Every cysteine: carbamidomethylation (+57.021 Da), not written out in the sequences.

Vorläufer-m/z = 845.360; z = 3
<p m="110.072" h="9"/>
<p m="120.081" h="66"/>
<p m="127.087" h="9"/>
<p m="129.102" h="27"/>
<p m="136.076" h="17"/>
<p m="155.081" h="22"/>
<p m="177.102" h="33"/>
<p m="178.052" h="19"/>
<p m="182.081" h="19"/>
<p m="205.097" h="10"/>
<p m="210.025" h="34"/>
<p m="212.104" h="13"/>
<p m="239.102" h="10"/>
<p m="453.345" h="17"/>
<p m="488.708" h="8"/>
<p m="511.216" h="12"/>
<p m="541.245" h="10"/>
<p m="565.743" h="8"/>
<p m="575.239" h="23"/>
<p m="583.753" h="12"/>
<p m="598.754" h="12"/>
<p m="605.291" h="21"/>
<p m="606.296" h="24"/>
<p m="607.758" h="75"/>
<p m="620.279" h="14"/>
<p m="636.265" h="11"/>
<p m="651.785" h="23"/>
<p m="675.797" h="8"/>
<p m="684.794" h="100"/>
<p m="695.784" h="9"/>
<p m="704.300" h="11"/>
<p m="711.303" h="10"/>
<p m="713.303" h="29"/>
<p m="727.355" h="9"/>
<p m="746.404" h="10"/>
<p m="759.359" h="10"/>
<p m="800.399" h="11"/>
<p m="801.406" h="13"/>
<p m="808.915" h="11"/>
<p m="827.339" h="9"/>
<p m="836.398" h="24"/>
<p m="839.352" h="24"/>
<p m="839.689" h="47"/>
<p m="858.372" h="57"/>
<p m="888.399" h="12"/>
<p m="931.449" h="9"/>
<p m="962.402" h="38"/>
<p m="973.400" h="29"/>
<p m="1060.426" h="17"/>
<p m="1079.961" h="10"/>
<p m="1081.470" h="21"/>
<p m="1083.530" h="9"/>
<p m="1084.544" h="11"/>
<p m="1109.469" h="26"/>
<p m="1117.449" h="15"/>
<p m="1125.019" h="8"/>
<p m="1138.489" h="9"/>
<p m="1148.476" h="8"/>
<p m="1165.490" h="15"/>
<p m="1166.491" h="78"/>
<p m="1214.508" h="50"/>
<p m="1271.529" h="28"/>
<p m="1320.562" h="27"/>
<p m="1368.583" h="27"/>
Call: GFGDSRGGGGNFGPGPGSN(+0.98)FRGGSDGY
ID confidence: near certain
Molecular formula: C107H148N34O39 | Matched intensity: 73% | Backbone bonds with an ion: 14 of 26 | Measured neutral mass: 2533.058 Da | Stretches of unproven order: G1-F2, G3-R6, G7-N11, R21-D25
Fragment annotation: 684.794 is y14++, 1166.491 is b13, 607.758 is y12++, 120.081 is F immonium, 858.372 is y8, 1214.508 is y12, 839.689 is prec-NH3+++, 962.402 is b11, 177.102 is a2, 713.303 is y15++, 973.400 is y9, 1271.529 is y13, 1368.583 is y14, 1320.562 is b15, 1109.469 is b12, 839.352 is prec-H2O+++, 575.239 is b13-NH3++, 651.785 is b15-H2O++, 155.081 is internal-GP, 182.081 is y1, 1060.426 is y10, 136.076 is Y immonium, 1117.449 is y11, 1165.490 is y25++, 620.279 is b6, 212.104 is internal-GPG, 583.753 is b13++, 511.216 is internal-PGPGSN(+0.98), 598.754 is y12-H2O++, 636.265 is y13++, 704.300 is y15-H2O++, 205.097 is b2, 239.102 is y2, 711.303 is y7, 127.087 is internal-GP-CO, 675.797 is y14-H2O++, 1148.476 is b25++

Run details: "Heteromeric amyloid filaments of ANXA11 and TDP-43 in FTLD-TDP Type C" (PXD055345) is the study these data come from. The sample was prepared from Homo sapiens. Experimental condition: material: prefrontal cortex, sarkosyl-insoluble filament extract; clinical group: FTLD-TDP type C; extract: sarkosyl-insoluble, chymotrypsin digest; fraction: 4. The digesting enzyme was chymotrypsin. Instrument: Q Exactive Plus (fragmentation by HCD).